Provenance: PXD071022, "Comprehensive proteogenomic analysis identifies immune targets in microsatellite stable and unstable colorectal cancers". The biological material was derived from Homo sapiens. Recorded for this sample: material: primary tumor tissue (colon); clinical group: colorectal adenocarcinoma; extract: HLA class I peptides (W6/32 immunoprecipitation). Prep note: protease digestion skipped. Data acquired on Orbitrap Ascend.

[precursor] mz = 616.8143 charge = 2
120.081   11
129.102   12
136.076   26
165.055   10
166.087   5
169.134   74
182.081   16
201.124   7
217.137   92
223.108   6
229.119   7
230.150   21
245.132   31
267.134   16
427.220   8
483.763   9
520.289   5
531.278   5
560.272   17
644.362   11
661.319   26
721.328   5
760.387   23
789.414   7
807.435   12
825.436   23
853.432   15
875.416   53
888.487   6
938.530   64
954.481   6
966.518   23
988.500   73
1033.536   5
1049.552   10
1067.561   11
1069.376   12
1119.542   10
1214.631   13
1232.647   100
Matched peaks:
- 182.081: y1
- 560.272: y4
- 661.319: y5
- 760.387: y6
- 875.416: y7
- 988.500: y8
- 1119.542: y9
- 245.132: b2
- 888.487: b8
- 1033.536: b9-H2O
- 217.137: a2
- 201.124: int. VT
- 229.119: int. ID
- 230.150: int. TK
- 136.076: immonium Y
Proposed peptide: LMIDVTKSYY (0.99)
Formula: C57H89N11O17S
Theoretical neutral mass: 1231.6159 Da
Precursor mass error: -1.5 ppm
Share of listed intensity explained: 47%
Cleavages seen: 8 of 9
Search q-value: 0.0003
From protein: Dynactin subunit 5 (DCTN5, Q9BTE1)
Species: Homo sapiens
Order taken from the database: K7-S8